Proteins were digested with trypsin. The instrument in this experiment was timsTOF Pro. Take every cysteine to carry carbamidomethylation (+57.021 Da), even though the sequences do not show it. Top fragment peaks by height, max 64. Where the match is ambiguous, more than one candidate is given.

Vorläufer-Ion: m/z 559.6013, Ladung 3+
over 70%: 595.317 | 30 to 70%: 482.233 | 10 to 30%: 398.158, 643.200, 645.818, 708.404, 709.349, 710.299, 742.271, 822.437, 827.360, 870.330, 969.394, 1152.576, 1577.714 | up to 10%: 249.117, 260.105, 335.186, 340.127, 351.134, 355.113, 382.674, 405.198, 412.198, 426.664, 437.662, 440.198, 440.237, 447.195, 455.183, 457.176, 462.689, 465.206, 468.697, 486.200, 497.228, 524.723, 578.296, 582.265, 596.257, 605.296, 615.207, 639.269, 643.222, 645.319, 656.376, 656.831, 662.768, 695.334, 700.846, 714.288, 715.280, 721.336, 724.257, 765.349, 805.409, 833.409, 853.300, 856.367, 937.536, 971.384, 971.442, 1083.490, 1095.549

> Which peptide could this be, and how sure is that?
- VCAGHGCINLIGSYR: 0.99

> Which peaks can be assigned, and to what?
482.233  y4
595.317  y5 +I
708.404  y6 +L
822.437  y7 +N
1095.549  y9 +CI
1152.576  y10 +G
645.319  y11++ +H
709.349  y13++ +AG
1577.714  y14 +C
260.105  b2 +VC
742.271  b7
969.394  b9 +IN
465.206  y4-NH3
578.296  y5-NH3
805.409  y7-NH3
700.846  y13-NH3++
724.257  b7-H2O